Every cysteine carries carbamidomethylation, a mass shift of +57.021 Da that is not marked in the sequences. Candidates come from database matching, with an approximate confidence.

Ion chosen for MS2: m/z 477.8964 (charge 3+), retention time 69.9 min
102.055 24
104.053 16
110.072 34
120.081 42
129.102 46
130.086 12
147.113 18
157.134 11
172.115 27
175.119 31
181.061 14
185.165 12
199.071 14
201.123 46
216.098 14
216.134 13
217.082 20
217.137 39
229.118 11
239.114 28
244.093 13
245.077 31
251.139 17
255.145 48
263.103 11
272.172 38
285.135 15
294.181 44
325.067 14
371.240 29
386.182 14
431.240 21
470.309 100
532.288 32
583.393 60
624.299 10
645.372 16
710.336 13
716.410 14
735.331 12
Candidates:
1. NEDIDEAITHFK, firm
PTMs: none
Theoretical neutral mass: 1430.6678 Da
Mass error: -0.3 ppm
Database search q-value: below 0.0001
Residues whose order the peaks leave open: N1-E2, D3-E6
Assignments:
129.102	y1-H2O
294.181	y2
120.081	immonium F
110.072	immonium H
532.288	y4
102.055	immonium E
431.240	y3
147.113	y1
645.372	y5
386.182	int THF
716.410	y6
216.098	a2
244.093	b2
130.086	y1-NH3

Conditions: The sample was taken from Staphylococcus aureus. Recorded for this sample: strain: SA191REV (sequence type 239); material: cells; medium: LB. Proteins were cut into peptides with trypsin. Which instrument? Q Exactive HF.